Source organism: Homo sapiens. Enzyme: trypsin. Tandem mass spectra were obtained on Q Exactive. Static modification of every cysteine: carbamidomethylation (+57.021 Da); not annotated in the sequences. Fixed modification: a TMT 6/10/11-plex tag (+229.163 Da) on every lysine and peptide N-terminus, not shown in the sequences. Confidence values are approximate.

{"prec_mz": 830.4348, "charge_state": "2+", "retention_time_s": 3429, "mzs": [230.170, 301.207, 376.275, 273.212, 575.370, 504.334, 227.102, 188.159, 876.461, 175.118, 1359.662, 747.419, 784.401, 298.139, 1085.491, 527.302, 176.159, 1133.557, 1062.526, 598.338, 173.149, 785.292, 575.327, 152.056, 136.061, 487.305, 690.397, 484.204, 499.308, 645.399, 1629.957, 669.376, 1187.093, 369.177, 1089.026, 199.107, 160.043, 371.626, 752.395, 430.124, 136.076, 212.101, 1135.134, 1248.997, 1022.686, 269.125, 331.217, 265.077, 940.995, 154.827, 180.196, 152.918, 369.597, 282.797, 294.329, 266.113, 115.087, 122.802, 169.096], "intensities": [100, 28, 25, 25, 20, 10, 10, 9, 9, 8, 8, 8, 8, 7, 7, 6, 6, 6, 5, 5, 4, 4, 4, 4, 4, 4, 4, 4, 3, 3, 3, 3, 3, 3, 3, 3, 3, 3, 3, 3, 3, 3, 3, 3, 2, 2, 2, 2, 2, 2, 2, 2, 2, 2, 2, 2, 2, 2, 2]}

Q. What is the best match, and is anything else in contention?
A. APEAADEGDAQK, 99%

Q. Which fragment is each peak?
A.
int. PE-CO	199.11
int. PE	227.10
whole tag	230.17
a1+	273.21
int. PEA	298.14
b1+	301.21
int. PEAA	369.18
y1+	376.28
int. PEAAD	484.20
y2-NH3+	487.31
a3+	499.31
y2+	504.33
b3+	527.30
y3+	575.37
b4+	598.34
b5+	669.38
y4+	690.40
y5+	747.42
b6+	784.40
y6+	876.46
y8+	1062.53
b9+	1085.49
y9+	1133.56
y11+	1359.66

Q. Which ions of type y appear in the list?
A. y1, y2, y3, y4, y5, y6, y8, y9 and y11.

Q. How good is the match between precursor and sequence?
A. m/z calculated: 830.4331. Resulting error: +2.0 ppm.